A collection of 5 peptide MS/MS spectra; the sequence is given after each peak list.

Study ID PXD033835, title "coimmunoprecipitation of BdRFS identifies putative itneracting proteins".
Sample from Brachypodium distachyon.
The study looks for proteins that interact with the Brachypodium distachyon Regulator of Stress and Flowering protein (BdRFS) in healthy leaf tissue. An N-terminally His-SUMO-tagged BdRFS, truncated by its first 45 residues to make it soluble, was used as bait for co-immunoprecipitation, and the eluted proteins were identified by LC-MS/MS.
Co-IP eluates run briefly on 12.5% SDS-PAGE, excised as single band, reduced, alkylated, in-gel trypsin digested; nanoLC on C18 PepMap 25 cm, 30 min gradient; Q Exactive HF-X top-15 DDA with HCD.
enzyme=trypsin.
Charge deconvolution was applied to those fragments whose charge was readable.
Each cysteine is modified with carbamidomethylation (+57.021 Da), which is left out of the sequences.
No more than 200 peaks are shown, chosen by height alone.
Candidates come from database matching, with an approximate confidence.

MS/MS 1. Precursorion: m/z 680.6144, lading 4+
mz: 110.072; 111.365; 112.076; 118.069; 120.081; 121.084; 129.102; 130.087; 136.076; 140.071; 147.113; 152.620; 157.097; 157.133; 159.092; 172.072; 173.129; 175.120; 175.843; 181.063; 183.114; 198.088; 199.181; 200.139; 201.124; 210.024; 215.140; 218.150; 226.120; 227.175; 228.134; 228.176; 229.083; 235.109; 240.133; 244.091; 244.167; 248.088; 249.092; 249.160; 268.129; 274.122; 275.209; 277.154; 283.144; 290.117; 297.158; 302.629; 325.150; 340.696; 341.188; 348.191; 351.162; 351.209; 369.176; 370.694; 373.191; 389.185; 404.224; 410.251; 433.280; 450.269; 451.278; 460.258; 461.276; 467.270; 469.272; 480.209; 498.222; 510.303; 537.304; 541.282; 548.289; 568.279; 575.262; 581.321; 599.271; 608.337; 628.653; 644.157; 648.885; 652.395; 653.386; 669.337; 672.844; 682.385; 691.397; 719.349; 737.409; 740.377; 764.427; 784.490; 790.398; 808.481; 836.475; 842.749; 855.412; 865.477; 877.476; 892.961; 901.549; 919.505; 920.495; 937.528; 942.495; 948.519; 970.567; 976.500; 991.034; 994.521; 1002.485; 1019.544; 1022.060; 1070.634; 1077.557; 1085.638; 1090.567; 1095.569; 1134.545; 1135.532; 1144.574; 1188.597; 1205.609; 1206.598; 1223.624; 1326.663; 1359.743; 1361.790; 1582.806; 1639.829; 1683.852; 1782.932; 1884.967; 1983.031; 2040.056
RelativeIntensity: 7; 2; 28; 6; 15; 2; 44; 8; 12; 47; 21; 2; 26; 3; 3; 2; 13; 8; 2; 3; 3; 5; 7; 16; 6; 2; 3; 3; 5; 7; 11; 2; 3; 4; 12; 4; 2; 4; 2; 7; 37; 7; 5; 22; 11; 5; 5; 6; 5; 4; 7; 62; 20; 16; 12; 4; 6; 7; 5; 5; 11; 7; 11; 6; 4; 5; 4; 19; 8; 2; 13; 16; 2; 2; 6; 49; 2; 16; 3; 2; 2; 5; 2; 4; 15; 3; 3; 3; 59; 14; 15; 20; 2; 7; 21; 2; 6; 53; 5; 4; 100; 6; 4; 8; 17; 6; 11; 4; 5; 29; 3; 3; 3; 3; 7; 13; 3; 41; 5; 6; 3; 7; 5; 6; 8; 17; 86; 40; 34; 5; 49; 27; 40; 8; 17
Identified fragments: y1+ +R (175.120), y3+ +QT (404.224), y4+ +H (541.282), y5+ +Q (669.337), y6+ +A (740.377), y6++ (370.694), y7+ +D (855.412), y8+ +F (1002.485), y13+ (1582.806), y14+ +T (1683.852), y15+ +V (1782.932), y16++ +T (942.495), y16+++ (628.653), y17+ +V (1983.031), y18+ +G (2040.056), b4+ (410.251), b5+ +G (467.270), b6+ +N (581.321), b7++ +V (340.696), b8+ +G (737.409), b9+ +V (836.475), b10+ +T (937.528), b10++ (469.272), b10-H2O+ (919.505), b10-NH3+ (920.495), b10-H2O++ (460.258), a9+ (808.481), imm H (110.072), imm F (120.081), imm F isotope (121.084)
Best candidate: RGPVGNVGVTVTPDRLVFDAQHQTR
Chance of being right: 99%
Calculated mass: 2718.4314 Da
Share of listed intensity explained: 25%
Organism: Brachypodium distachyon
Observed mass: 2718.428 Da

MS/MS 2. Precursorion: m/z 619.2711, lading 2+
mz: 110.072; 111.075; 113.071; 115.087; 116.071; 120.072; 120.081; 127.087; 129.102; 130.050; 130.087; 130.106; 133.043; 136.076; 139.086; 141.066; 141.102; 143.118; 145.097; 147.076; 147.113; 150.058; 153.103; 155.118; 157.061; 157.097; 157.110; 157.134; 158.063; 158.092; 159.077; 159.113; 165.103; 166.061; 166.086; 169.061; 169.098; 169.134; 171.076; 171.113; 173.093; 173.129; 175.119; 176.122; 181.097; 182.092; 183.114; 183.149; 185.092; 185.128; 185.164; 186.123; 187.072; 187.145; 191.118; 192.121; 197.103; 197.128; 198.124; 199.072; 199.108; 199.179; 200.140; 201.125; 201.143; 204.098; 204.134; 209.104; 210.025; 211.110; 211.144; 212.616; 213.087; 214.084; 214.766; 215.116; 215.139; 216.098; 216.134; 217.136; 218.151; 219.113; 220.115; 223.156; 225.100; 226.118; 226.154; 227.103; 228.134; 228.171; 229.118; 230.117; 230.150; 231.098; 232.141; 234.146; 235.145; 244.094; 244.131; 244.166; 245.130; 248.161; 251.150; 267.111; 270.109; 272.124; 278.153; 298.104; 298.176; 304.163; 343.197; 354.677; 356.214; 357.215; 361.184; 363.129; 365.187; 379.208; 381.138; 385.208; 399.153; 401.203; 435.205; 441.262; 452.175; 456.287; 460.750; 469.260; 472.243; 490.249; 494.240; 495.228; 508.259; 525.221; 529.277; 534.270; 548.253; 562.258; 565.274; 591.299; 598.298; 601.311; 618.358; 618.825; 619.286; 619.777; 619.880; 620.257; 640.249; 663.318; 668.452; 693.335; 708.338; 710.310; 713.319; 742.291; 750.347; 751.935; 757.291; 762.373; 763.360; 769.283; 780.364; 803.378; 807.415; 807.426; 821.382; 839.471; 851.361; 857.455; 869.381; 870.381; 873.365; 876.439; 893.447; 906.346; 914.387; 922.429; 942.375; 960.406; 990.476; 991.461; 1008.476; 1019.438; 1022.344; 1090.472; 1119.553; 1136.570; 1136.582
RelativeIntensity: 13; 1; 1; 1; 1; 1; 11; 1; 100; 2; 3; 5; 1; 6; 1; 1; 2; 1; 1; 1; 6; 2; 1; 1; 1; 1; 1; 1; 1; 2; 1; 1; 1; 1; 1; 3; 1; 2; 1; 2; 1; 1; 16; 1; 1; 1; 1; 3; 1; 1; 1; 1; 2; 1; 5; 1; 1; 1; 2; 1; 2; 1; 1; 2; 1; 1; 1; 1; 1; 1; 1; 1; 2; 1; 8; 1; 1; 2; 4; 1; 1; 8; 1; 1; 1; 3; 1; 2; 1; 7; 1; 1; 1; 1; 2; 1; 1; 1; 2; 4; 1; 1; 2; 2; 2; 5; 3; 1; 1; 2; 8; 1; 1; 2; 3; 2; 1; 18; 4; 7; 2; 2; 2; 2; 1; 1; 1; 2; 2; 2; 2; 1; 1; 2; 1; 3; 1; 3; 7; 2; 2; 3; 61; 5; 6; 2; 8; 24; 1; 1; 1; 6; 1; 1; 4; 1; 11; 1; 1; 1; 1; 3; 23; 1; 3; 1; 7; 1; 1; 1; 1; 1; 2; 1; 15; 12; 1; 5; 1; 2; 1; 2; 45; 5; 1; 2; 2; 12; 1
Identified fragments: y1+ +R (175.119), y2+ +E (304.163), y3+ +M (435.205), y4+ +V (534.270), y5+ +E (663.318), y6+ +S (750.347), y7+ +A (821.382), y8+ +T (922.429), b2+ +EG (187.072), y1-H2O+ (157.110), y1-NH3+ (158.092), y7-H2O+ (803.378), b2-H2O+ (169.061), b3-H2O+ (298.104), b4-H2O+ (399.153), a2+ (159.077), y1+ isotope (176.122)
Best candidate: EGETASEVMER
Chance of being right: 90%
Calculated mass: 1236.5292 Da
Share of listed intensity explained: 9%
Organism: Brachypodium distachyon
Observed mass: 1236.528 Da

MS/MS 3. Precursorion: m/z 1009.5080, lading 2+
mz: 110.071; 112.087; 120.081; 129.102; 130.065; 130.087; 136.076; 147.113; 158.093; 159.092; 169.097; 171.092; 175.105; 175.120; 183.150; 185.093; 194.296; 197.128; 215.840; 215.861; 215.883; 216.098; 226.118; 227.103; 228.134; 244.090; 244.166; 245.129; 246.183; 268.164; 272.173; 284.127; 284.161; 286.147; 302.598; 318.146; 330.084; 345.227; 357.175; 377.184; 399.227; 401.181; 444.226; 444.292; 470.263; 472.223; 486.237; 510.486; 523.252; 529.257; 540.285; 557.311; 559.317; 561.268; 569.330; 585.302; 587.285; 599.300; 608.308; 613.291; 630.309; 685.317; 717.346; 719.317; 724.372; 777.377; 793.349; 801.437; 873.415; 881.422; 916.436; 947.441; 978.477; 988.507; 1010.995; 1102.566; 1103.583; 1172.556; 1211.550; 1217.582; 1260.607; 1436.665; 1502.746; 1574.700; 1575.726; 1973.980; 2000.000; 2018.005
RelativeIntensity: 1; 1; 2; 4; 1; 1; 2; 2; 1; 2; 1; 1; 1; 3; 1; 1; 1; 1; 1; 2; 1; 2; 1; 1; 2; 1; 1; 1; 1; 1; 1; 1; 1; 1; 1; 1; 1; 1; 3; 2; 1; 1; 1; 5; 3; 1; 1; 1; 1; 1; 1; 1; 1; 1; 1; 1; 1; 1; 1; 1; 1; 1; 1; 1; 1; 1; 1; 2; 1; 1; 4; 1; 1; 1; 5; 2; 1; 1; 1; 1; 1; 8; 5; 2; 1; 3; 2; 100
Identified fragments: y1+ +R (175.120), y3+ +LG (345.227), y4+ +V (444.292), y5+ +D (559.317), y7+ +LE (801.437), y10+ +TAE (1102.566), y13+ +RED (1502.746), b8+ (916.436), b11+ +TAE (1217.582), b14+ +LED (1574.700), y1-NH3+ (158.093), b2-H2O+ (185.093), b3-H2O+ (284.161), a2+ (175.105), precursor+ (2018.005), imm R-NH3 (112.087)
Best candidate: TTVVDREDTAELEDVLGR
Chance of being right: 90%
Calculated mass: 2016.9964 Da
Share of listed intensity explained: 61%
Organism: Brachypodium distachyon
Observed mass: 2017.001 Da

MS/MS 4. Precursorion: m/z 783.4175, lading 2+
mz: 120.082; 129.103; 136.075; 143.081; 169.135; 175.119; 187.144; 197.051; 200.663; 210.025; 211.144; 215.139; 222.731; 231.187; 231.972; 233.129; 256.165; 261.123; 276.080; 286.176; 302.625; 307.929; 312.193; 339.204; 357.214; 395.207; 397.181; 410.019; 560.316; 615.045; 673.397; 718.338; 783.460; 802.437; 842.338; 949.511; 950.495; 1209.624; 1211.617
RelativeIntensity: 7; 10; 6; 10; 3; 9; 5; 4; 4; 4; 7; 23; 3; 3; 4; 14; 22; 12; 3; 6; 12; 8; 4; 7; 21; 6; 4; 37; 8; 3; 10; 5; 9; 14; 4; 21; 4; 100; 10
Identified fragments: y1+ +R (175.119), y5+ (560.316), y6+ +L (673.397), y7+ +E (802.437), y8+ +F (949.511), y10+ +PY (1209.624), b2+ +AA (143.081), b3+ +L (256.165), b4+ +T (357.214), b4-H2O+ (339.204), internal-LT-CO (187.144), internal-LT (215.139), internal-PY-CO (233.129), internal-PY (261.123), internal-ALT (286.176), internal-LTP (312.193), imm F (120.082), imm Y (136.075)
Best candidate: AALTPYFELTNAVR
Chance of being right: 99%
Calculated mass: 1564.8249 Da
Share of listed intensity explained: 67%
Organism: Brachypodium distachyon
Observed mass: 1564.820 Da

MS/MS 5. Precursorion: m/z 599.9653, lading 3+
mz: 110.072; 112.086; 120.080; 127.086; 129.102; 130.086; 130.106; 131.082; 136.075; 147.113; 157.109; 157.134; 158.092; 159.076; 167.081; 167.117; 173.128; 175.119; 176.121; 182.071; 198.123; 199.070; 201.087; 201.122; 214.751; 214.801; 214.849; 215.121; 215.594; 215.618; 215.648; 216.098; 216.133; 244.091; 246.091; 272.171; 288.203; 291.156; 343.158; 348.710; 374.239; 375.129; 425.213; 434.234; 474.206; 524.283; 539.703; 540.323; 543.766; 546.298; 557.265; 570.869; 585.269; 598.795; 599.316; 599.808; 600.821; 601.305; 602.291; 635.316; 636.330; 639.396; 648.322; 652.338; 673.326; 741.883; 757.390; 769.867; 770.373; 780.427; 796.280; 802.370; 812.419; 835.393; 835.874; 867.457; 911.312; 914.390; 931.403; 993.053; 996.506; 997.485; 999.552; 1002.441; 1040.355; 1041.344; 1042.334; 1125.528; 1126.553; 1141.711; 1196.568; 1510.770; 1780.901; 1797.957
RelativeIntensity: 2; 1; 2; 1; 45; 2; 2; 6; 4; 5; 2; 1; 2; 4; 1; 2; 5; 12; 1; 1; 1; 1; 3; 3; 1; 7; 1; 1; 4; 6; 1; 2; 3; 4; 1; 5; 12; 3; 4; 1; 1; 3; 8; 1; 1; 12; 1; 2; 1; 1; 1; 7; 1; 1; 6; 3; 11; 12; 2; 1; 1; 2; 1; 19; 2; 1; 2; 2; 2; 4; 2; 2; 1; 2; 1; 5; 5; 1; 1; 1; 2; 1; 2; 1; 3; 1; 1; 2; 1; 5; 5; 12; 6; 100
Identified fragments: y1+ +R (175.119), y3+ +SY (425.213), y4+ +V (524.283), y5+ +Q (652.338), y6+ +K (780.427), y7+ +S (867.457), y7++ (434.234), y8+ +E (996.506), y9+ +E (1125.528), y10+ +A (1196.568), y11++ +V (648.322), y13++ +NE (769.867), y14++ +M (835.393), y14+++ (557.265), b5+ (602.291), b6+ +A (673.326), b7+ +E (802.370), b8+ +E (931.403), y1-H2O+ (157.109), y1-NH3+ (158.092), y5-NH3+ (635.316), b5-NH3+ (585.269), b8-NH3+ (914.390), internal-NEV (343.158), internal-MNE (375.129), imm R-NH3 (112.086), imm Y (136.075), y1+ isotope (176.121), y13++ isotope (770.373)
Best candidate: KMNEVAEESKQVSYR
Chance of being right: 99%
Calculated mass: 1796.8727 Da
Share of listed intensity explained: 24%
Organism: Brachypodium distachyon
Observed mass: 1796.874 Da